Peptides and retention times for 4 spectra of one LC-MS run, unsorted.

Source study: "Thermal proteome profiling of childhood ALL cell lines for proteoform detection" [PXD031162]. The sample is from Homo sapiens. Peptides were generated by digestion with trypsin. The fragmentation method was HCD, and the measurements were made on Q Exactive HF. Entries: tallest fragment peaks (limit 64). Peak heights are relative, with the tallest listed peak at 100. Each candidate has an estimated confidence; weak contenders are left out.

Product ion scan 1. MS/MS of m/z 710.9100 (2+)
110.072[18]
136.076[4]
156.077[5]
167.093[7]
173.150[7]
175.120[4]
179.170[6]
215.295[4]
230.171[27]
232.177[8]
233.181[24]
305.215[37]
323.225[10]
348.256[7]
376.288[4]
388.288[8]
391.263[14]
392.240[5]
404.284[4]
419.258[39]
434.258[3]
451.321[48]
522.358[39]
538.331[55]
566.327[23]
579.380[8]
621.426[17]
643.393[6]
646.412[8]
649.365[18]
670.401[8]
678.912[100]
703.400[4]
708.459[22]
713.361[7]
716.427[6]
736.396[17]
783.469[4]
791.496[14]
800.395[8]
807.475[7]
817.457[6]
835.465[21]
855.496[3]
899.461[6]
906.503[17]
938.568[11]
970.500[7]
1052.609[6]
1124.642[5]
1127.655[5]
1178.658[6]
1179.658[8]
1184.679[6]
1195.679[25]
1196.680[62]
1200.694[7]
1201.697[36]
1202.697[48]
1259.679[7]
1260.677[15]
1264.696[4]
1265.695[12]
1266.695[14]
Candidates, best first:
1. [TMTpro]-NFM[Oxidation]SVAK[TMTpro]: very high, 99%
Fragment assignments: 451.321 [y1]; 522.358 [y2]; 621.426 [y3]; 708.459 [y4]; 855.496 [y5]; 419.258 [b1]; 566.327 [b2]; 713.361 [b3]; 800.395 [b4]; 899.461 [b5]; 970.500 [b6]; 791.496 [y5-CH4SO]; 938.568 [y6-CH4SO]; 649.365 [b3-CH4SO]; 736.396 [b4-CH4SO]; 835.465 [b5-CH4SO]; 906.503 [b6-CH4SO]; 391.263 [a1]; 538.331 [a2]; 678.912 [parent-CH4SO 2+]; 305.215 [intact tag]
RT (min): 39.3

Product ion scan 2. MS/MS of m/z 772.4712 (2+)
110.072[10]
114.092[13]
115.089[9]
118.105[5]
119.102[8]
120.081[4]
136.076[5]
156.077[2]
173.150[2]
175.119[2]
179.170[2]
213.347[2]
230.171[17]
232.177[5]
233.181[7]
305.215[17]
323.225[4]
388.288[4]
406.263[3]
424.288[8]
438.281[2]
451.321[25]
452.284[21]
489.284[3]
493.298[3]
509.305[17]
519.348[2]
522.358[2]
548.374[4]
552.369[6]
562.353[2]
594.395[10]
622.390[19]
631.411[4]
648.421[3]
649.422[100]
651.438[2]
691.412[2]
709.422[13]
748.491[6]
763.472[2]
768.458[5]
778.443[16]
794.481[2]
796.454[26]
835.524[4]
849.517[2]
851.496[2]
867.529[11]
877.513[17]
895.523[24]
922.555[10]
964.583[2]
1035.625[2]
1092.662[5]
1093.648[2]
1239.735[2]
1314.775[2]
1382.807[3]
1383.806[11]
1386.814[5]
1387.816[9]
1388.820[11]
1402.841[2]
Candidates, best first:
1. [TMTpro]-FGISSVPTK[TMTpro]: very high, 99%
Fragment assignments: 451.321 [y1]; 552.369 [y2]; 649.422 [y3]; 748.491 [y4]; 835.524 [y5]; 922.555 [y6]; 1092.662 [y8]; 452.284 [b1]; 509.305 [b2]; 622.390 [b3]; 709.422 [b4]; 796.454 [b5]; 895.523 [b6]; 631.411 [y3-H2O]; 691.412 [b4-H2O]; 778.443 [b5-H2O]; 877.513 [b6-H2O]; 424.288 [a1]; 594.395 [a3]; 768.458 [a5]; 867.529 [a6]; 763.472 [parent-H2O 2+]; 120.081 [immonium F]; 305.215 [intact tag]
RT (min): 53.3

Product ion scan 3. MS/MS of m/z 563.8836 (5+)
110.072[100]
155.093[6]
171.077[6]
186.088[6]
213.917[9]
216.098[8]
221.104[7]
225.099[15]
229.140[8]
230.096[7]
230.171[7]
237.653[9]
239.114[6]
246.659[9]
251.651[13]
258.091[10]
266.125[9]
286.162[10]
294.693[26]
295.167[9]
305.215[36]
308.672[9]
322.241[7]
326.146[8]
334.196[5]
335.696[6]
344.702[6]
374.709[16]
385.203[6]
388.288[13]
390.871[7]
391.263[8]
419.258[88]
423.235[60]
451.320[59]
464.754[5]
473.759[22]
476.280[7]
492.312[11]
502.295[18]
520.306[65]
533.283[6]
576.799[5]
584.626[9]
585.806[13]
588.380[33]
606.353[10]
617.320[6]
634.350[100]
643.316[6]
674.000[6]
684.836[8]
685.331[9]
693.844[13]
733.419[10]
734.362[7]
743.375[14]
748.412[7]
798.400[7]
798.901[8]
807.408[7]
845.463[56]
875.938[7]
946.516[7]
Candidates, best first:
1. [TMTpro]-NTNVNAM[Oxidation]HQVTDSHTPC[Carbamidomethyl]HK[TMTpro]: very high, 99%
Fragment assignments: 451.320 [y1]; 588.380 [y2]; 294.693 [y2 2+]; 748.412 [y3]; 374.709 [y3 2+]; 845.463 [y4]; 423.235 [y4 2+]; 946.516 [y5]; 473.759 [y5 2+]; 585.806 [y7 2+]; 390.871 [y7 3+]; 643.316 [y8 2+]; 693.844 [y9 2+]; 743.375 [y10 2+]; 807.408 [y11 2+]; 875.938 [y12 2+]; 419.258 [b1]; 520.306 [b2]; 634.350 [b3]; 733.419 [b4]; 464.754 [y5-H2O 2+]; 533.283 [y6-H2O 2+]; 576.799 [y7-H2O 2+]; 684.836 [y9-H2O 2+]; 685.331 [y9-NH3 2+]; 798.400 [y11-H2O 2+]; 798.901 [y11-NH3 2+]; 502.295 [b2-H2O]; 617.320 [b3-NH3]; 391.263 [a1]; 492.312 [a2]; 606.353 [a3]; 186.088 [int(NA)]; 216.098 [int(TN)]; 221.104 [int(HT-H2O)]; 225.099 [int(SH)]; 230.096 [int(PC[Carbamidomethyl]-CO)]; 239.114 [int(HT)]; 258.091 [int(PC[Carbamidomethyl])]; 266.125 [int(HQ)]; 326.146 [int(SHT)]; 110.072 [immonium H]; 305.215 [intact tag]
RT (min): 18.8

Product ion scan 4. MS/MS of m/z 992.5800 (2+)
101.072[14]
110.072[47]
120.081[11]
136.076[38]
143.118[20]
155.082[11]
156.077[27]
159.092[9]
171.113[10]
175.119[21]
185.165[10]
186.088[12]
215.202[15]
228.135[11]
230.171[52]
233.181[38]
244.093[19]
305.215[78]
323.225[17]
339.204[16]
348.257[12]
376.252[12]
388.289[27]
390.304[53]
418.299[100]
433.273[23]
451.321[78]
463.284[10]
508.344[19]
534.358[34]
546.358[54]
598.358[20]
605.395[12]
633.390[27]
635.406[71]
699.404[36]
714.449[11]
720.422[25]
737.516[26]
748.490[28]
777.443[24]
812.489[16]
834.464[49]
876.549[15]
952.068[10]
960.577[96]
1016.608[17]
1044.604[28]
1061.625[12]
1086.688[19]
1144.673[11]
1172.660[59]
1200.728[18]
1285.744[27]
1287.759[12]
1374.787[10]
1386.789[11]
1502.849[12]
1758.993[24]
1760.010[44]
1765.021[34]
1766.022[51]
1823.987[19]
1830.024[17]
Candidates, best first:
1. [TMTpro]-IQSSGGPLQITM[Oxidation]K[TMTpro]: very high, 99%
Fragment assignments: 451.321 [y1]; 598.358 [y2]; 699.404 [y3]; 812.489 [y4]; 418.299 [b1]; 546.358 [b2]; 633.390 [b3]; 720.422 [b4]; 777.443 [b5]; 834.464 [b6]; 1044.604 [b8]; 1172.660 [b9]; 1285.744 [b10]; 1386.789 [b11]; 534.358 [y2-CH4SO]; 635.406 [y3-CH4SO]; 748.490 [y4-CH4SO]; 876.549 [y5-CH4SO]; 1086.688 [y7-CH4SO]; 1200.728 [y9-CH4SO]; 1287.759 [y10-CH4SO]; 1374.787 [y11-CH4SO]; 1502.849 [y12-CH4SO]; 390.304 [a1]; 605.395 [a3]; 1016.608 [a8]; 1144.673 [a9]; 960.577 [parent-CH4SO 2+]; 339.204 [int(PLQ)]; 101.072 [immonium Q]; 305.215 [intact tag]
RT (min): 51.7